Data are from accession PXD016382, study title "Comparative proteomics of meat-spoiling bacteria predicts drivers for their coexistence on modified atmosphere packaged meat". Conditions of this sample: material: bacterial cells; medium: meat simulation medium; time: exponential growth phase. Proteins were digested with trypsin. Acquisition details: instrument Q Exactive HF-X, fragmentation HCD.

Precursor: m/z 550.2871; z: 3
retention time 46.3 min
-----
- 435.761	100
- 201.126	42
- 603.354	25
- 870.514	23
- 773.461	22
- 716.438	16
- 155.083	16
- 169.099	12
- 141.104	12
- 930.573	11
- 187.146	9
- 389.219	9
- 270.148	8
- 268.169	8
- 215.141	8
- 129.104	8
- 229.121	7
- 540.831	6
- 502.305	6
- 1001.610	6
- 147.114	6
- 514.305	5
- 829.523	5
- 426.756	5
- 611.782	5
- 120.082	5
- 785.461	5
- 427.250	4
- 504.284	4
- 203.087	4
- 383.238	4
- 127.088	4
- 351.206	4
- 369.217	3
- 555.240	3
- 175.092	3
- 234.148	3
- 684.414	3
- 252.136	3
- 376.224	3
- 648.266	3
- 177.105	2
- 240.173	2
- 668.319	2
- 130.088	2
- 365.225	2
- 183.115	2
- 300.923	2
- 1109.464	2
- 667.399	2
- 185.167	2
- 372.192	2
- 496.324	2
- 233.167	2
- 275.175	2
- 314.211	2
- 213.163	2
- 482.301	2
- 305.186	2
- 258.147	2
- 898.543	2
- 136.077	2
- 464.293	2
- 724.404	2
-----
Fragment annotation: y5 (648.266), y10 (1109.464), y10^2 (555.240), y11^2 +I (611.782), y12^2 +L (668.319), b2 +TL (215.141), b3 +V (314.211), a2 (187.146)
Proposed peptide: TLVLIGN[-17.0265]GHIDENDR, probability 0.35
Precursor neutral mass: 1647.839 Da